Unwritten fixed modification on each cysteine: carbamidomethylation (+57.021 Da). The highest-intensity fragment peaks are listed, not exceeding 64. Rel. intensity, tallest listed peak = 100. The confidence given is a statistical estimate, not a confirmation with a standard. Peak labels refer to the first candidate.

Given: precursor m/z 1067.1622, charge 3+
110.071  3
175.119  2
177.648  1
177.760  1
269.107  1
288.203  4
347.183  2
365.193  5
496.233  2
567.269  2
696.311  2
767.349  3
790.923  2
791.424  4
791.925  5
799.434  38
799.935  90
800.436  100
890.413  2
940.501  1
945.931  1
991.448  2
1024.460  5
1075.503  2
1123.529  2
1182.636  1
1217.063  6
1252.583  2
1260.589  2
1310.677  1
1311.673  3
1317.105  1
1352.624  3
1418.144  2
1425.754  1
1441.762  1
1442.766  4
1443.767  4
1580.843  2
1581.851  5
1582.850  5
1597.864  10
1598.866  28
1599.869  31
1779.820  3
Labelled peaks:
ion	m/z
y1	175.119
y9	1024.460
y10	1123.529
y11	1260.589
y16	1779.820
y16^2	890.413
y19^2	1075.503
y22^2	1217.063
y23^2	1252.583
y24^2	1317.105
y25^2	1352.624
y26^2	1418.144
y27^3	991.448
b3	365.193
b4	496.233
b5	567.269
b6	696.311
b7	767.349
y17-17^2	945.931
b3-18	347.183
imm H	110.071
Top hit: NLHMAEAPADLEQPTSSFHVGTCFANAQR - 90%
PTMs: only the fixed ones
Chemical formula: C136H207N41O45S2
Explained intensity: 14%
Bonds covered: 12 of 28
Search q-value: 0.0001
Protein: Laminin subunit alpha-2 (LAMA2, P24043)
Location: 2912-2940
Taxon: Homo sapiens
Neutral mass: 3198.465 Da
Order not fixed by the main ion series: N1-L2, P8-D10, L11-Q13, P14-F18, G21-Q28

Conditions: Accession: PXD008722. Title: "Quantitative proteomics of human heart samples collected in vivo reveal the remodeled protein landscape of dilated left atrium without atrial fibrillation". The sample under study is from Homo sapiens. Recorded for this sample: material: right atrium biopsy; clinical group: mitral valve regurgitation; fraction: 6. The peptides result from digestion with trypsin. Acquired on Q Exactive with HCD.